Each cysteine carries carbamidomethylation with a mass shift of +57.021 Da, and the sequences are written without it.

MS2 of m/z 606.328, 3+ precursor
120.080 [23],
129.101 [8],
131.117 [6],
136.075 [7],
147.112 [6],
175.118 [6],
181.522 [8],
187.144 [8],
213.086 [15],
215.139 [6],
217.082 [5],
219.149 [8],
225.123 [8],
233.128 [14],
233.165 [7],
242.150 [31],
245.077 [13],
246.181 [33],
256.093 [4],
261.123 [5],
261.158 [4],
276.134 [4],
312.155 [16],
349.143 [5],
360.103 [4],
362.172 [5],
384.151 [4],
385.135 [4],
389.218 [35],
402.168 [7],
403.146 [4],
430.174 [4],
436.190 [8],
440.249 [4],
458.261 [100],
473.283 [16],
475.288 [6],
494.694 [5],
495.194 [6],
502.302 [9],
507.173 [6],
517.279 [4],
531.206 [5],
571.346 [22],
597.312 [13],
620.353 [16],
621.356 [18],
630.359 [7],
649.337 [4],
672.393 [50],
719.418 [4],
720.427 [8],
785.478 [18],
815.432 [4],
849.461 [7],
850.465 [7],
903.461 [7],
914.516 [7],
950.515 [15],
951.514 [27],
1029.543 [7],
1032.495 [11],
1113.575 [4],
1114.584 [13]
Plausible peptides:
  IQFIQGTDELTIPDVK (confidence 99%)
Modifications: none
Molecular formula: C82H133N19O27
Calculated mass: 1815.9618 Da
Cleavages seen: 12 of 15
Observed mass: 1815.962 Da
Residues whose order the peaks leave open: I1-Q2, G6-T7, P13-D14
Marked peaks:
120.080 [23] "F immonium",
129.101 [8] "y1-H2O+",
131.117 [6] "none",
136.075 [7] "none",
147.112 [6] "y1+",
175.118 [6] "none",
181.522 [8] "none",
187.144 [8] "internal LT-CO",
213.086 [15] "internal PD",
215.139 [6] "internal LT",
217.082 [5] "internal TD",
219.149 [8] "none",
225.123 [8] "b2-NH3+",
233.128 [14] "none",
233.165 [7] "internal FI-CO",
242.150 [31] "b2+",
245.077 [13] "internal DE",
246.181 [33] "y2+",
256.093 [4] "none",
261.123 [5] "none",
261.158 [4] "internal FI",
276.134 [4] "internal QF",
312.155 [16] "internal PDV",
349.143 [5] "none",
360.103 [4] "none",
362.172 [5] "none",
384.151 [4] "none",
385.135 [4] "none",
389.218 [35] "b3+",
402.168 [7] "none",
403.146 [4] "internal GTDE",
430.174 [4] "none",
436.190 [8] "none",
440.249 [4] "y4-H2O+",
458.261 [100] "y4+",
473.283 [16] "none",
475.288 [6] "none",
494.694 [5] "none",
495.194 [6] "none",
502.302 [9] "b4+",
507.173 [6] "none",
517.279 [4] "internal QFIQ",
531.206 [5] "none",
571.346 [22] "y5+",
597.312 [13] "none",
620.353 [16] "none",
621.356 [18] "none",
630.359 [7] "b5+",
649.337 [4] "y12-H2O++",
672.393 [50] "y6+",
719.418 [4] "none",
720.427 [8] "none",
785.478 [18] "y7+",
815.432 [4] "none",
849.461 [7] "none",
850.465 [7] "none",
903.461 [7] "b8+",
914.516 [7] "y8+",
950.515 [15] "none",
951.514 [27] "none",
1029.543 [7] "y9+",
1032.495 [11] "b9+",
1113.575 [4] "y10-NH3+",
1114.584 [13] "none"

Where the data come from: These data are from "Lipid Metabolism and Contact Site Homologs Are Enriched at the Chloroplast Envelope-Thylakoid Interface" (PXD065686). The sample comes from Lathyrus oleraceus. The sample: material: chloroplast membrane fraction; extract: sucrose gradient membrane fraction, in-gel tryptic digest. The digestion used trypsin. What were the spectra measured on? Orbitrap Eclipse.